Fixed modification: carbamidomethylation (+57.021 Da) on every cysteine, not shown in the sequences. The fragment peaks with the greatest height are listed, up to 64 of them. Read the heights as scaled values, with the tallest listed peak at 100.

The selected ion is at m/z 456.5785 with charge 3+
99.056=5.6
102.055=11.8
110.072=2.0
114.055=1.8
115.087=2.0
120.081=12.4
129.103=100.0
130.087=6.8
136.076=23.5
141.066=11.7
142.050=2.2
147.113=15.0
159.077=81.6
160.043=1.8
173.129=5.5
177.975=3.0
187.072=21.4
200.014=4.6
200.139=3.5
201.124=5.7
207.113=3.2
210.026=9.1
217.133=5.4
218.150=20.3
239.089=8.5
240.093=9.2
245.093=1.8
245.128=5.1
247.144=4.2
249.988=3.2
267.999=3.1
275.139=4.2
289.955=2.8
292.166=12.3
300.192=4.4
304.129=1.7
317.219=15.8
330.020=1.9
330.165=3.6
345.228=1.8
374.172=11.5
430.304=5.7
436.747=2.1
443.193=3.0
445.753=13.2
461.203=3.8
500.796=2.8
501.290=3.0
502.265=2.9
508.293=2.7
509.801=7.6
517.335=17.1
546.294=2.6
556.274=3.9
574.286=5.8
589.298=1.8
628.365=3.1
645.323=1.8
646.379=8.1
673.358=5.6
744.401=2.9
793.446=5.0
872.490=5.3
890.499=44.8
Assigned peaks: [(102.055, "imm(E)"), (120.081, "imm(F)"), (129.103, "y1-H2O"), (130.087, "y1-NH3"), (136.076, "imm(Y)"), (147.113, "y1"), (159.077, "a2"), (187.072, "b2"), (200.139, "y2-H2O"), (201.124, "y2-NH3"), (217.133, "int(PF-CO)"), (218.150, "y2"), (245.128, "int(PF)"), (292.166, "int(YK)"), (300.192, "y3-NH3"), (317.219, "y3"), (330.165, "int(ESL)"), (374.172, "int(PFE)"), (430.304, "y4"), (436.747, "y8-H2O^2+"), (445.753, "y8^2+"), (461.203, "b4-NH3"), (500.796, "y9-H2O^2+"), (501.290, "y9-NH3^2+"), (502.265, "int(KPFE)"), (509.801, "y9^2+"), (517.335, "y5"), (574.286, "int(PFESL)"), (628.365, "y6-H2O"), (646.379, "y6"), (673.358, "int(PFESLV)"), (793.446, "y7"), (872.490, "y8-H2O"), (890.499, "y8")]
Top hit: DAYKPFESLVAK (near certain, 99%)
Theoretical neutral mass: 1366.7133 Da
Precursor mass error: +0.3 ppm
Bonds covered: 10 of 11
Order taken from the database: D1-A2

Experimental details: Digestion enzyme: trypsin. Spectra from Q Exactive.